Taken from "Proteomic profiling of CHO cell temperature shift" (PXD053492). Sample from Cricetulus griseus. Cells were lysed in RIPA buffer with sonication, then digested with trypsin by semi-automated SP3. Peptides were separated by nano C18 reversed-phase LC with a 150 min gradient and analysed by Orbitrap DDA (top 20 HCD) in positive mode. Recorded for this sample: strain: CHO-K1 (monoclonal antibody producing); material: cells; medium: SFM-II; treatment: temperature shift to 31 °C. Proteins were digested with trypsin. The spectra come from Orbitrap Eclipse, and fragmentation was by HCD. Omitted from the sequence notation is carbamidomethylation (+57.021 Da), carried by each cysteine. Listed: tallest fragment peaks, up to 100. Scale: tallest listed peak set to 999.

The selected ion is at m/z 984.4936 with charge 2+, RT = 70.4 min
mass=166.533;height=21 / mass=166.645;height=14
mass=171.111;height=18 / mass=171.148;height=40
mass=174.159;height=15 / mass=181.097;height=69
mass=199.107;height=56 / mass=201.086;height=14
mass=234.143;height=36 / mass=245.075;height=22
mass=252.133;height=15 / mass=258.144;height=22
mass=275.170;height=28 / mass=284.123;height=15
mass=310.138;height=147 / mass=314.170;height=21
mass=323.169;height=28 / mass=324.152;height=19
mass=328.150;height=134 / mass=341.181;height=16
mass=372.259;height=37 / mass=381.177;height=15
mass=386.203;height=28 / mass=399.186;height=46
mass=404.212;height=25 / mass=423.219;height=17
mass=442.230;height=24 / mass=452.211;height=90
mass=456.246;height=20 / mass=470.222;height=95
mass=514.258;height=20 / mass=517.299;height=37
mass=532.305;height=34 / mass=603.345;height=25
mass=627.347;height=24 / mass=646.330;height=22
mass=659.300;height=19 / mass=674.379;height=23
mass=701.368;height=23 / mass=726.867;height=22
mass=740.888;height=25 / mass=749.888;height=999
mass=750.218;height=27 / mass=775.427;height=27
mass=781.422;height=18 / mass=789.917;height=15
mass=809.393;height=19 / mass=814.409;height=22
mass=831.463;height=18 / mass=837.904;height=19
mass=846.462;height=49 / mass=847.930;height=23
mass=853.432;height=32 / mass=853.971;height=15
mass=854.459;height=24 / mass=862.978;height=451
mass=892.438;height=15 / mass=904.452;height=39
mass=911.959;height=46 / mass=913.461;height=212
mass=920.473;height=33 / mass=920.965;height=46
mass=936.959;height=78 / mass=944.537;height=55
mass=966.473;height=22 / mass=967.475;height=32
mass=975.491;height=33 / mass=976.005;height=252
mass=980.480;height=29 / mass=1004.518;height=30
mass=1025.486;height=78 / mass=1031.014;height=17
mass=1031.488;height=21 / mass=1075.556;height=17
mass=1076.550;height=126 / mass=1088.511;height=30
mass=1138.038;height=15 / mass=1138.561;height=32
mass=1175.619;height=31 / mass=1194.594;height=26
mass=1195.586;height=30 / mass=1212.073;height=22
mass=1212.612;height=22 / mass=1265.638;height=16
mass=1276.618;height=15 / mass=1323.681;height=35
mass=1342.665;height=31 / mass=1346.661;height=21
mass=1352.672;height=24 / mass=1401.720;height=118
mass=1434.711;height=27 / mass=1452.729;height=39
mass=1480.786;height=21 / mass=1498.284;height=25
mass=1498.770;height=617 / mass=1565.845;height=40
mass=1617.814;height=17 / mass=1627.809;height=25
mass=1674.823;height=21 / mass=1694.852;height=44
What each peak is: 171.111: int. GI; 181.097: int. PT-H2O; 199.107: int. PT; 201.086: int. EA; 234.143: y2; 310.138: int. PTE-H2O; 323.169: b4-H2O; 324.152: int. EPP; 328.150: int. PTE; 341.181: b4; 399.186: int. APTE; 423.219: int. PPEV; 442.230: a5; 452.211: b5-H2O; 470.222: b5; 532.305: y6; 603.345: y7; 674.379: y8; 701.368: y15++; 740.888: y16-H2O++; 749.888: y16++; 775.427: y9; 814.409: y17++; 846.462: y10; 892.438: b9; 904.452: y19-H2O++; 913.461: y19++; 975.491: precursor-H2O++; 1076.550: y12; 1175.619: y13; 1401.720: y15; 1498.770: y16; 1627.809: y17
Candidate peptides:
- AAPTEPPEVTEATAAGGIASK	99%
Mods: none
Error: -6.1 ppm
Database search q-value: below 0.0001
Observed mass: 1966.973 Da
Order not fixed by the main ion series: P3-T4, P7-E8, T10-E11, G16-A19, S20-K21
Probable second peptide in the scan: EDLRLPEGDLGKEIEQK (2+, m/z 985.01): 245.075: b2; 275.170: y2; 404.212: y3; 514.258: b4; 517.299: y4; 627.347: b5; 853.432: b7; 944.537: y8; 1025.486: b9; 1195.586: b11; 1323.681: b12; 1452.729: b13; 1694.852: b15